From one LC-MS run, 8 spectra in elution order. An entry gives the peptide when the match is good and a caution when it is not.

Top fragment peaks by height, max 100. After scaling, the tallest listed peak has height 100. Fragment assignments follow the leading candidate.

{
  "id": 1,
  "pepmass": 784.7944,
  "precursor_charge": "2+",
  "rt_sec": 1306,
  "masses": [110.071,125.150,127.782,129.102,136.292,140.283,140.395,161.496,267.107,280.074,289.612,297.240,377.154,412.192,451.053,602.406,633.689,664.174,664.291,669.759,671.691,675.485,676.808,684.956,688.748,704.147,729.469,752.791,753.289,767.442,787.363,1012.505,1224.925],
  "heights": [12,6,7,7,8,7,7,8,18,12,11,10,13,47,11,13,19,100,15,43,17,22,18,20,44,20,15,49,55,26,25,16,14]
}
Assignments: no ion series assigned
Putative peptide: unidentified

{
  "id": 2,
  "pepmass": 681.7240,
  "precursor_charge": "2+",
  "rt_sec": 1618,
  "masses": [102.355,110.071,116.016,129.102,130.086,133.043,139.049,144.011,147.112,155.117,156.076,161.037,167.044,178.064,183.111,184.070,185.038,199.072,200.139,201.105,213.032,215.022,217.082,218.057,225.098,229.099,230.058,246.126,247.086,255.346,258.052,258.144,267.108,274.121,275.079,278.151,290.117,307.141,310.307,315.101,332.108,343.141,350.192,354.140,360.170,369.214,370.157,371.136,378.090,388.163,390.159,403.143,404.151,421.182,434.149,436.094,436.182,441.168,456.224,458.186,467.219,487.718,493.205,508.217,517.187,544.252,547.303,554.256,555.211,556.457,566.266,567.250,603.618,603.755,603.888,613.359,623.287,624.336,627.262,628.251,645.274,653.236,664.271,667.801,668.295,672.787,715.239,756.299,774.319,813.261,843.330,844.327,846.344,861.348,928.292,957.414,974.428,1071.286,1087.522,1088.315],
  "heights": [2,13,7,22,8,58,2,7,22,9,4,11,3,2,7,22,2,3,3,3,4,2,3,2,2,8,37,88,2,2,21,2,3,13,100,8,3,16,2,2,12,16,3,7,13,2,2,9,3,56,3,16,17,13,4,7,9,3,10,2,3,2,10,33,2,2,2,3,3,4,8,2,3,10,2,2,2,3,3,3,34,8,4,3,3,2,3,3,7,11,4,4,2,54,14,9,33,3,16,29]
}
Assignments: no ion series assigned
Putative peptide: unidentified

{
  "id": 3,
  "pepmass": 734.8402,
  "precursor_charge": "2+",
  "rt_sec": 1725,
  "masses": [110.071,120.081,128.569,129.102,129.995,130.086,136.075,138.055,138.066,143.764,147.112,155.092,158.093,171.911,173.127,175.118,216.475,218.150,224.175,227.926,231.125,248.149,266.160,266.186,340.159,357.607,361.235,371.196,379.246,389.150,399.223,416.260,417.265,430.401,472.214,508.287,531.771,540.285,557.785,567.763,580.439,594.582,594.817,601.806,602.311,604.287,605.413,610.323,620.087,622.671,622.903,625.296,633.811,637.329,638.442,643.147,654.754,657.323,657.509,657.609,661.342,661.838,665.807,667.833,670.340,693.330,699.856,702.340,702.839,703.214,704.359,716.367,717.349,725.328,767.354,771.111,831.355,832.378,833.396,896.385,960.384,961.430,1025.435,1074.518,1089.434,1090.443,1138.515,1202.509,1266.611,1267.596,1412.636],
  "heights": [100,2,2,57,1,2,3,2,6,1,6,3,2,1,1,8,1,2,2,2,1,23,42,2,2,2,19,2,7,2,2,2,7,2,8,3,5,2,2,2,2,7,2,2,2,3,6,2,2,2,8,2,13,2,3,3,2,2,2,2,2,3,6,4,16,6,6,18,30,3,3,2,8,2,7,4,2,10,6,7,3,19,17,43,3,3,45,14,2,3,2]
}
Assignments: no ion series assigned
Putative peptide: no reliable match

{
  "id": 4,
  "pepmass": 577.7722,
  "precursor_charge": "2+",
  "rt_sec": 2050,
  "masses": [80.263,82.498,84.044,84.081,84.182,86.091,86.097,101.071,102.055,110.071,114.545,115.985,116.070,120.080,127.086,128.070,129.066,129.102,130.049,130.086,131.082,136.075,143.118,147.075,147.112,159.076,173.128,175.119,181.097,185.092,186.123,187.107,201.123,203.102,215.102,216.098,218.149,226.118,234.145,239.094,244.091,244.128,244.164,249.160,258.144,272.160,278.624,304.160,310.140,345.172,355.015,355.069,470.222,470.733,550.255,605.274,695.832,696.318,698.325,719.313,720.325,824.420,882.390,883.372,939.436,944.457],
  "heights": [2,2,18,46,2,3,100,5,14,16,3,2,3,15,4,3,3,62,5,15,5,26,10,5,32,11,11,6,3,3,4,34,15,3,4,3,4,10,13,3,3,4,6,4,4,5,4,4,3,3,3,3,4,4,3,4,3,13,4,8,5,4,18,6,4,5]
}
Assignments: no ion series assigned
Putative peptide: no confident match

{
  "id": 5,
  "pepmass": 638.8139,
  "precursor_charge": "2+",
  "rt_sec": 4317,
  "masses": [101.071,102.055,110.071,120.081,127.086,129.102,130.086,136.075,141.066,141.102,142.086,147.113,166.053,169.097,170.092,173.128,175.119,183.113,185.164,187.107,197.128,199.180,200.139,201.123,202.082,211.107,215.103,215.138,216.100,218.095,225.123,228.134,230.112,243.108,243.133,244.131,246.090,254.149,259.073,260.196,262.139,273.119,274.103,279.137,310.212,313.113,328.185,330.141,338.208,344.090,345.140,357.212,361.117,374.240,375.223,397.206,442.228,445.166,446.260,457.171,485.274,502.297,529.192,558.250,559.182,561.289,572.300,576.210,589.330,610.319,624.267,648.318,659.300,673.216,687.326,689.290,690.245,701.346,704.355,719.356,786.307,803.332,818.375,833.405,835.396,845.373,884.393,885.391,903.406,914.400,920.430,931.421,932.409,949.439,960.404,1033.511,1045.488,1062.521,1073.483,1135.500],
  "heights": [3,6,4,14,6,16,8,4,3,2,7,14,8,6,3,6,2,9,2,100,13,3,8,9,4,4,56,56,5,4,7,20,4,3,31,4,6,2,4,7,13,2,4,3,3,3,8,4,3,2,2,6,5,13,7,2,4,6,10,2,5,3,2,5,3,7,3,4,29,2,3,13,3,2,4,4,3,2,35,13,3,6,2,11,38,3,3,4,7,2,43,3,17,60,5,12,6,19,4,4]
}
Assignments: no ion series assigned
Putative peptide: unknown

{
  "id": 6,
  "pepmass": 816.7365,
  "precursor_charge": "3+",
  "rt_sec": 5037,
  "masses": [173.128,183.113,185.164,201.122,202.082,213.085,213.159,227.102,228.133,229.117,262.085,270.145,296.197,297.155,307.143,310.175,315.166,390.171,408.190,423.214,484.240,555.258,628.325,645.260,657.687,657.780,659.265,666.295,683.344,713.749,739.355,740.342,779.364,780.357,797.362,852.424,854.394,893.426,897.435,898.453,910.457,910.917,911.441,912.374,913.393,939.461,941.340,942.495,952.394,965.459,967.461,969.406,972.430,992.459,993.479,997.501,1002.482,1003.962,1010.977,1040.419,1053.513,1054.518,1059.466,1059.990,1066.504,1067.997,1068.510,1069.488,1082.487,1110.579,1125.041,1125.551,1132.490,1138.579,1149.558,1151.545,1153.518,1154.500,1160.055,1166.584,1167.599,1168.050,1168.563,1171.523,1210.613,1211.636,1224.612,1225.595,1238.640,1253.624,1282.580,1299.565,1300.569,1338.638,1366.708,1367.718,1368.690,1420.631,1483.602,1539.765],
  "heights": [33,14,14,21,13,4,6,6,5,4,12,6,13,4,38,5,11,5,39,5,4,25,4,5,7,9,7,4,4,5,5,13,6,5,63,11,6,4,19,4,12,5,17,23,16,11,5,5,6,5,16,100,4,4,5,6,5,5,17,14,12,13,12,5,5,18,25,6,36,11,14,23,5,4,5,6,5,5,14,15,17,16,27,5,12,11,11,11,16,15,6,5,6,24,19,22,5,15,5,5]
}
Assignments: no ion series assigned
Putative peptide: not identified

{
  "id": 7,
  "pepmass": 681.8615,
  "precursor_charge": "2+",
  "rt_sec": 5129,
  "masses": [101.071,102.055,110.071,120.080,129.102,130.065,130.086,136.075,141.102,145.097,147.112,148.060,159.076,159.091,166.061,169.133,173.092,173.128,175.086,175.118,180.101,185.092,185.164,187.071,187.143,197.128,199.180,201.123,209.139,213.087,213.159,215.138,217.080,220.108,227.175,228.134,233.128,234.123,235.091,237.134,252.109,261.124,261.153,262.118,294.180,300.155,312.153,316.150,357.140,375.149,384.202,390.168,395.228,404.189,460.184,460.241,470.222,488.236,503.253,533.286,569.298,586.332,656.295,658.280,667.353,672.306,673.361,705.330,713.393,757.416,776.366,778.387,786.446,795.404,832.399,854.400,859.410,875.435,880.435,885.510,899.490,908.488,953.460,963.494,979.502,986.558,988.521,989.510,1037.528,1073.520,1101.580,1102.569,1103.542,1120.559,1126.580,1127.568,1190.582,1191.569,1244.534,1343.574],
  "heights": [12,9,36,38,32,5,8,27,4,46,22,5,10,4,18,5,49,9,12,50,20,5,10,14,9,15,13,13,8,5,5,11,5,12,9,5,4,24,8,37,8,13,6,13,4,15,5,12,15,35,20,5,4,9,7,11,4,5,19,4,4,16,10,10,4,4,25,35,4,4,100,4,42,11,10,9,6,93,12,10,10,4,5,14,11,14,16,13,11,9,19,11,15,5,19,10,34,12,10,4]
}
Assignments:
mz,ion
175.118,y1 +R
586.332,y5
673.361,y6 +S
786.446,y7 +L
885.510,y8 +V
986.558,y9 +T
1101.580,y10 +D
262.118,b2 +NF
569.298,y5-NH3
460.184,b4-H2O
234.123,a2
120.080,immonium F
Putative peptide: NFDTVLSPSNIR
Confidence: probable, 90%

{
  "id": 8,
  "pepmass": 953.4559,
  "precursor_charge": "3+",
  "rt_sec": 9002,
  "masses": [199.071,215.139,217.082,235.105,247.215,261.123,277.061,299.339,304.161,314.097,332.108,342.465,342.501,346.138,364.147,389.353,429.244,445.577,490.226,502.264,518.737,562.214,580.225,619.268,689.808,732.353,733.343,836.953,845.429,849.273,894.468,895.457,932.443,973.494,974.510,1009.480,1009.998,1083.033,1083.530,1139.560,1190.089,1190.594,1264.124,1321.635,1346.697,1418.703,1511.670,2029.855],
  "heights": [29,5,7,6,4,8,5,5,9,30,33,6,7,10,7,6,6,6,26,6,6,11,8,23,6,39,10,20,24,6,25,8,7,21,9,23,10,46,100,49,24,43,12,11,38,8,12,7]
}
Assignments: no ion series assigned
Putative peptide: not identified

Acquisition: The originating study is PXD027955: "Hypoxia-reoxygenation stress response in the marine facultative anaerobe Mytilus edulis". Biological source: Mytilus edulis. Protein cleavage by trypsin. The instrument was Q Exactive.